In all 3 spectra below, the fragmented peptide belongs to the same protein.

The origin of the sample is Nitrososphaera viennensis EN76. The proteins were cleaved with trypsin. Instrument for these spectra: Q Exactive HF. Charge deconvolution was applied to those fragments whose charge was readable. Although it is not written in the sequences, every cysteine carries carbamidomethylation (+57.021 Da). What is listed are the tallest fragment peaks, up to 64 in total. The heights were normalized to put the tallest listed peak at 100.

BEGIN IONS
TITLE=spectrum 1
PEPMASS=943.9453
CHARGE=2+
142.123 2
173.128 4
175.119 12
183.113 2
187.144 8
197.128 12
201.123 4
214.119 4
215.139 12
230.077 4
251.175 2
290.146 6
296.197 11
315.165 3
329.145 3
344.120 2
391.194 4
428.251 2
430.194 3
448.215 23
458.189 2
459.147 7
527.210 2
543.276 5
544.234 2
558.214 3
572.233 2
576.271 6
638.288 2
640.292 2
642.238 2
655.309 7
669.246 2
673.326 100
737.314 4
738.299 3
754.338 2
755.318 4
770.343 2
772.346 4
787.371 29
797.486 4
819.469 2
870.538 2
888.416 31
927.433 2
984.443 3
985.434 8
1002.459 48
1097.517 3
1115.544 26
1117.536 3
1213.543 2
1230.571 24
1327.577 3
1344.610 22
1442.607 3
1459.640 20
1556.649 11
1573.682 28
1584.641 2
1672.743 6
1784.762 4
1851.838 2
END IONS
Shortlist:
#1 ITVNDNDLNTNPQGTDR [0.99]
Peak annotations: 175.119 = y1; 290.146 = y2; 391.194 = y3; 448.215 = y4; 576.271 = y5; 673.326 = y6; 787.371 = y7; 888.416 = y8; 1002.459 = y9; 1115.544 = y10; 1230.571 = y11; 1344.610 = y12; 1459.640 = y13; 1573.682 = y14; 1672.743 = y15; 215.139 = b2; 428.251 = b4; 543.276 = b5; 772.346 = b7; 655.309 = y6-H2O; 770.343 = y7-NH3; 984.443 = y9-H2O; 985.434 = y9-NH3; 1213.543 = y11-NH3; 1327.577 = y12-NH3; 1442.607 = y13-NH3; 1556.649 = y14-NH3; 197.128 = b2-H2O; 296.197 = b3-H2O; 640.292 = b6-NH3; 754.338 = b7-H2O; 755.318 = b7-NH3; 187.144 = a2; 173.128 = internal-TV-CO; 183.113 = internal-TV-H2O; 201.123 = internal-TV; 214.119 = internal-VN; 230.077 = internal-ND; 315.165 = internal-TVN; 329.145 = internal-VND; 344.120 = internal-NDN; 430.194 = internal-TVND; 458.189 = internal-DNDL; 459.147 = internal-NDND

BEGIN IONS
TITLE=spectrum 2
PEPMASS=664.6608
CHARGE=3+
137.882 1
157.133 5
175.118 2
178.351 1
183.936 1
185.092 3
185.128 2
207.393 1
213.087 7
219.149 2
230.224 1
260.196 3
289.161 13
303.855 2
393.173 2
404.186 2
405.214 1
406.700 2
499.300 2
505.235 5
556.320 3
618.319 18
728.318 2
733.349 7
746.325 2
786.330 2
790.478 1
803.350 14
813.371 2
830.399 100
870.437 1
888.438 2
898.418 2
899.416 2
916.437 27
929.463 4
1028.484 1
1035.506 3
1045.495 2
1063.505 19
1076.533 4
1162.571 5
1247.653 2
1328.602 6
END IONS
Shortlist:
#1 KETGDNTGIFVPDITDNR [0.99]
Peak annotations: 175.118 = y1; 289.161 = y2; 404.186 = y3; 505.235 = y4; 618.319 = y5; 733.349 = y6; 830.399 = y7; 929.463 = y8; 1076.533 = y9; 746.325 = b7; 803.350 = b8; 916.437 = b9; 1063.505 = b10; 1162.571 = b11; 813.371 = y7-NH3; 406.700 = y7-H2O²⁺; 728.318 = b7-H2O; 786.330 = b8-NH3; 393.173 = b8-H2O²⁺; 898.418 = b9-H2O; 899.416 = b9-NH3; 1045.495 = b10-H2O; 888.438 = a9; 1035.506 = a10; 185.092 = internal-PD-CO; 213.087 = internal-PD

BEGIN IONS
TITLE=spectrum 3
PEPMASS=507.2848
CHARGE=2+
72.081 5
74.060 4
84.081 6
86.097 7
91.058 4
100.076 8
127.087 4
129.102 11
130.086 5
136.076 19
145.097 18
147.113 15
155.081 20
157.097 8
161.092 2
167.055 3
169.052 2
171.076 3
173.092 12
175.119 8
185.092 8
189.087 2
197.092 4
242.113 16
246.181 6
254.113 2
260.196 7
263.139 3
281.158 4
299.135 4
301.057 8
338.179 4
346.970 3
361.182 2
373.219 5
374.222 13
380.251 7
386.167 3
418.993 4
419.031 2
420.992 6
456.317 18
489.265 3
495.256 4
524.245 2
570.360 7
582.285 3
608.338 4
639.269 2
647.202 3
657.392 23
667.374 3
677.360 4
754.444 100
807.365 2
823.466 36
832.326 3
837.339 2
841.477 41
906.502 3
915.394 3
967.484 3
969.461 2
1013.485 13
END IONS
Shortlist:
#1 ATSPSNPVLK [0.99]
Peak annotations: 147.113 = y1; 260.196 = y2; 456.317 = y4; 570.360 = y5; 657.392 = y6; 754.444 = y7; 841.477 = y8; 173.092 = b2; 129.102 = y1-H2O; 130.086 = y1-NH3; 823.466 = y8-H2O; 155.081 = b2-H2O; 242.113 = b3-H2O; 145.097 = a2; 157.097 = internal-SP-CO; 161.092 = internal-TS-CO; 171.076 = internal-TS-H2O; 185.092 = internal-SP; 189.087 = internal-TS; 299.135 = internal-PSN; 386.167 = internal-SPSN; 495.256 = internal-PSNPV; 608.338 = internal-PSNPVL; 72.081 = imm V; 74.060 = imm T; 84.081 = imm K-NH3; 86.097 = imm L/I

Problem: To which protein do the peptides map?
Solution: Uncharacterized protein (NVIE_016740, A0A060HS03).

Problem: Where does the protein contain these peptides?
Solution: KETGDNTGIFVPDITDNR (386-403), ITVNDNDLNTNPQGTDR (851-867), ATSPSNPVLK (1091-1100).

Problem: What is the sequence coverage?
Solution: 4% of the protein: 45 of 1202 residues.